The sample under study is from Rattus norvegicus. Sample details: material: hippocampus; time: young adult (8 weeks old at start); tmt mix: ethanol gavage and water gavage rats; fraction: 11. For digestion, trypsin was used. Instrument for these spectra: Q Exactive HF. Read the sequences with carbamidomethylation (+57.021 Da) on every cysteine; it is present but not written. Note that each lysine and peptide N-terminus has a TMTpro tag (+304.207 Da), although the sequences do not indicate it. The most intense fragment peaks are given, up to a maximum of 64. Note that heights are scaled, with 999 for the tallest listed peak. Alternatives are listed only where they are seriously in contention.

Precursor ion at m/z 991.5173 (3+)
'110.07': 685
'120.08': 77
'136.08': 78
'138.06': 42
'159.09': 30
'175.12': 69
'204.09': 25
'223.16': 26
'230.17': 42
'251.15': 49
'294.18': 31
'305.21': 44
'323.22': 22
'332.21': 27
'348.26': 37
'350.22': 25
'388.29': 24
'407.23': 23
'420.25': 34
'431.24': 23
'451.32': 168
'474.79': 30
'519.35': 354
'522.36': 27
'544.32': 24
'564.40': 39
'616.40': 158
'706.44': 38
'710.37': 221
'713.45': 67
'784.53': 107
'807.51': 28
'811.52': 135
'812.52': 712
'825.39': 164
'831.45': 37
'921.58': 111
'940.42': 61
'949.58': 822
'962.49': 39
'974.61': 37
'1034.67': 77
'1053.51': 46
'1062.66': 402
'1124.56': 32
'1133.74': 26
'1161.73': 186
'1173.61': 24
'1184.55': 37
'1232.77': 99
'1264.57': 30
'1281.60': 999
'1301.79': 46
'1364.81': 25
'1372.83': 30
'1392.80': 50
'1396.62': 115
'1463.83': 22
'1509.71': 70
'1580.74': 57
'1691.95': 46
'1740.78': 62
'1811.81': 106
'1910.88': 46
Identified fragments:
| m/z | ion |
|---|---|
| 175.12 | y1 +R |
| 710.37 | y6 |
| 825.39 | y7 +D |
| 940.42 | y8 +D |
| 1053.51 | y9 +L |
| 1184.55 | y10 +M |
| 1281.60 | y11 +P |
| 1396.62 | y12 +D |
| 1509.71 | y13 +L |
| 1580.74 | y14 +A |
| 1740.78 | y15 +C |
| 1811.81 | y16 +A |
| 1910.88 | y17 +V |
| 519.35 | b2 +TL |
| 616.40 | b3 +P |
| 713.45 | b4 +P |
| 812.52 | b5 +V |
| 949.58 | b6 +H |
| 1062.66 | b7 +L |
| 1161.73 | b8 +V |
| 1232.77 | b9 +A |
| 1392.80 | b10 +C |
| 1463.83 | b11 +A |
| 1691.95 | b13 +LD |
| 1264.57 | y11-NH3 |
| 784.53 | a5 |
| 921.58 | a6 |
| 1034.67 | a7 |
| 1133.74 | a8 |
| 1364.81 | a10 |
| 223.16 | HL-CO internal |
| 251.15 | HL internal |
| 294.18 | PPV internal |
| 350.22 | VHL internal |
| 431.24 | PPVH internal |
| 544.32 | PPVHL internal |
| 110.07 | immonium H |
| 120.08 | immonium F |
| 305.21 | whole tag |
Assignment: TLPPVHLVACALDPMLDDSVMFAR - secure, 99%
Mods: only the fixed ones | Calculated mass: 2971.5294 Da | Precursor error: +0.2 ppm | Explained intensity: 85% | Cleavages seen: 18 of 23 | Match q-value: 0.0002 | From protein: Hormone-sensitive lipase (Lipe, P15304) | Precursor neutral mass: 2971.530 Da | Order not shown by the fragments: T1-L2, S19-A23